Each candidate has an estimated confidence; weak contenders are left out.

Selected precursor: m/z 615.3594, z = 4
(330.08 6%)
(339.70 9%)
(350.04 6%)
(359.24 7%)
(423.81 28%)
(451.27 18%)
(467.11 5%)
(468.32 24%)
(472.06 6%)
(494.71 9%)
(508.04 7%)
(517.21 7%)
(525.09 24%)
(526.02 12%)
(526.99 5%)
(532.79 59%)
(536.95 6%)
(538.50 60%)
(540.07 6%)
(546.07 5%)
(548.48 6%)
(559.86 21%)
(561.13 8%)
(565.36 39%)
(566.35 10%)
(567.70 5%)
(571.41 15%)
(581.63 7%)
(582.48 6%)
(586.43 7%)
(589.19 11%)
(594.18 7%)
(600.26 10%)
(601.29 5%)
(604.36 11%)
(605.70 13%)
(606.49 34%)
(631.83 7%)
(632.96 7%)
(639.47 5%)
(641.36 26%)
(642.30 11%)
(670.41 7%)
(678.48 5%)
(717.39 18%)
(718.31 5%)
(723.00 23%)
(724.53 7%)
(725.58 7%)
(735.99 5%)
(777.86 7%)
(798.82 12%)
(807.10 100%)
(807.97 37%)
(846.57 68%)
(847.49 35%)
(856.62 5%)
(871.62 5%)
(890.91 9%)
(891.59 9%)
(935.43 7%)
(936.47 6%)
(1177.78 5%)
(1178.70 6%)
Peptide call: [+304.2071]-IVSLEPAYPPVFYLNK[+304.2071]
Confidence: high, 99%
Mods: a TMTpro tag on the N-terminus and a TMTpro tag on K16
Calculated mass: 2457.4169 Da
Cleavages seen: 10 of 15
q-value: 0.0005
Source protein: Desmoglein-2 (DSG2, Q14126)
Measured neutral mass: 2457.408 Da
Order taken from the database: I1-V2, P6-A7, P9-V11, F12-Y13
Identified fragments:
* 807.10 = y11^2+
* 846.57 = b5
* 565.36 = y2
* 847.49 = b5 isotope
* 423.81 = b5^2+
* 641.36 = y8^2+
* 723.00 = y9^2+
* 451.27 = y1
* 717.39 = b4
* 604.36 = b3
* 589.19 = b8^2+
* 566.35 = y2 isotope
* 339.70 = y3^2+
* 494.71 = y5^2+
* 890.91 = b13^2+
* 517.21 = b2
* 586.43 = b3-H2O
* 871.62 = y12^2+
* 735.99 = b11^2+
* 1177.78 = b8
* 718.31 = b4 isotope
* 678.48 = y3

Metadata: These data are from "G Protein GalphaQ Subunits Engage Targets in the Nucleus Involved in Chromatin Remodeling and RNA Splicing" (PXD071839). Source organism: Homo sapiens. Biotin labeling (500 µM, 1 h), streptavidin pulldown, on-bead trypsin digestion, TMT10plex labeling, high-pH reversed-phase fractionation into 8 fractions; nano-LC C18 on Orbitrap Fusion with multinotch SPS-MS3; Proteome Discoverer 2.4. Experimental condition: strain: HEK293A; material: cells; extract: streptavidin pulldown of biotinylated proteins; multiplexed conditions: Galphaq(Q209L)-TurboID, Galphaq(wild type)-TurboID, TurboID-CaaX control. Digest: trypsin. Instrument: Orbitrap Fusion, CID. Fragments were measured at unit resolution, so match them within 0.5 m/z.